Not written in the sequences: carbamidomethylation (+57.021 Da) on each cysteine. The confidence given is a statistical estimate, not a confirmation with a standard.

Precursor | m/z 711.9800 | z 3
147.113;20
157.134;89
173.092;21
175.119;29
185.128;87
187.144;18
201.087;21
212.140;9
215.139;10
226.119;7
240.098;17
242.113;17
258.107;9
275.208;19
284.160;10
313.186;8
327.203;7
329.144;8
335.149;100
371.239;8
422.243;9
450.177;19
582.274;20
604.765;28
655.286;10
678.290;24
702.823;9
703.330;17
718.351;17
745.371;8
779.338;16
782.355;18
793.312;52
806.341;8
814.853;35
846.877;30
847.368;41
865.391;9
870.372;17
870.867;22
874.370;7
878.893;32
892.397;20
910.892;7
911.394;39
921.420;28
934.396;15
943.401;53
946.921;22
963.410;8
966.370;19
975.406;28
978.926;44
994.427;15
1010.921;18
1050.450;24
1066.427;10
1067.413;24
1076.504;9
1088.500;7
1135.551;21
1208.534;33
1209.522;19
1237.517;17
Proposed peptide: LAEQAERYDEM[Oxidation]AECM[Oxidation]KK (99%)
Mods: oxidation on M11 and oxidation on M15
Elemental formula: C86H140N24O33S3
Mass error: +0.2 ppm
Backbone bonds with an ion: 9 of 16
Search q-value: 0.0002
Species: Dreissena polymorpha
Measured neutral mass: 2132.918 Da
Order not fixed by the main ion series: Q4-D9, E10-M11, A12-E13
Ions assigned:
y1	147.113
y2	275.208
y3	422.243
y4	582.274
y6	782.355
y14(2+)	910.892
y15(2+)	975.406
y16(2+)	1010.921
b2	185.128
b9	1076.504
y6-CH4SO	718.351
y7-CH4SO	865.391
y8-CH4SO	994.427
y15-CH4SO(2+)	943.401
y16-CH4SO(2+)	978.926
a2	157.134
AEQ internal	329.144

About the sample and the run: The sample was sourced from Dreissena polymorpha. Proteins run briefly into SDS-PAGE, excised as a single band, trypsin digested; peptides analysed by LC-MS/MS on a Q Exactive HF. Proteins were digested with trypsin.